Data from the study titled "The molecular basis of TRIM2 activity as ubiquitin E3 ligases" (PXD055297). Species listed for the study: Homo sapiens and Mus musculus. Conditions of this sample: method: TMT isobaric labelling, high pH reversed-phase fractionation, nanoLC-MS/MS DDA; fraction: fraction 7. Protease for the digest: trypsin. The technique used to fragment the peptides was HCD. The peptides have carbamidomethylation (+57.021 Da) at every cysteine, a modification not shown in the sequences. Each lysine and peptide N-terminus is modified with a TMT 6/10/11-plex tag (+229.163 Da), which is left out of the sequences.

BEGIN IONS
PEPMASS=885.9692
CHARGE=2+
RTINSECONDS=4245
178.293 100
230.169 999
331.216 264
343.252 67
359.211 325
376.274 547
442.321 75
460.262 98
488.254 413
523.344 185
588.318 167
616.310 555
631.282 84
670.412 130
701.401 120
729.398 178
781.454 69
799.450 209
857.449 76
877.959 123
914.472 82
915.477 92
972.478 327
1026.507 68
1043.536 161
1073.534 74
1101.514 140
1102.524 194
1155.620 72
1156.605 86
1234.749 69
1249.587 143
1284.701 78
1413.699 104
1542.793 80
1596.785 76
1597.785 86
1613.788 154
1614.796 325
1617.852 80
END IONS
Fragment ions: 376.274 -> y1; 523.344 -> y2; 670.412 -> y3; 799.450 -> y4; 914.472 -> y5; 1155.620 -> y7; 359.211 -> b1; 488.254 -> b2; 616.310 -> b3; 729.398 -> b4; 857.449 -> b5; 972.478 -> b6; 1101.514 -> b7; 781.454 -> y4-H2O; 331.216 -> a1; 460.262 -> a2; 588.318 -> a3; 701.401 -> a4; 230.169 -> intact tag; 915.477 -> y5+i
Candidates:
* EEQIQDEFFK (0.99)
PTMs: only the fixed ones
Molecular formula: C75[13C]8H125N15[15N]2O25
Precursor mass error: -0.2 ppm
Explained intensity: 69%
Bonds covered: 9 of 9
From protein: Damage-control phosphatase ARMT1 (Armt1, A6H630)
Position in protein: 173-182
Neutral mass: 1769.924 Da